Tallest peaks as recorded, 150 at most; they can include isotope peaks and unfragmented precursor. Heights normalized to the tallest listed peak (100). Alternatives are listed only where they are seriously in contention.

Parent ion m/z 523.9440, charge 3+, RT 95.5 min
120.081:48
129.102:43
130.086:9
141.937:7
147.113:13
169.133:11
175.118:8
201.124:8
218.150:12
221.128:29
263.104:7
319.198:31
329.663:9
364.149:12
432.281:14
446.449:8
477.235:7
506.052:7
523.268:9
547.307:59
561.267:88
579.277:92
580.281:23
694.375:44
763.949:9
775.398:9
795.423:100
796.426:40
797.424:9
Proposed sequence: KEFSSPVTFDLTAK
Confidence: confident, 99%
Modifications: none | Chemical formula: C72H112N16O23 | Theoretical neutral mass: 1568.8086 Da | Mass error: +1.0 ppm | Intensity explained: 89% | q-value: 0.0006 | Protein's organism: Stylophora pistillata | Order not fixed by the main ion series: K1-S5, P6-V7
Peak annotations: F immonium 120.081, y1-H2O 129.102, y1-NH3 130.086, y1 147.113, y2-NH3 201.124, y2 218.150, FD internal 263.104, y3 319.198, b6-H2O^2+ 329.663, EFS internal 364.149, y4 432.281, TFDL internal 477.235, y5 547.307, b5-H2O 561.267, b5 579.277, b5 isotope 580.281, y6 694.375, b7 775.398, y7 795.423, y7 isotope 796.426, y7 2nd isotope 797.424

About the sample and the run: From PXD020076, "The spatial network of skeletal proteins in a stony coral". The sample was prepared from Stylophora pistillata. Sample conditions: material: skeleton (cleaned skeletal powder); treatment: BS3 cross-linking; extract: EDTA-soluble skeletal organic matrix. The proteins were cleaved with trypsin. Instrument used: Q Exactive HF.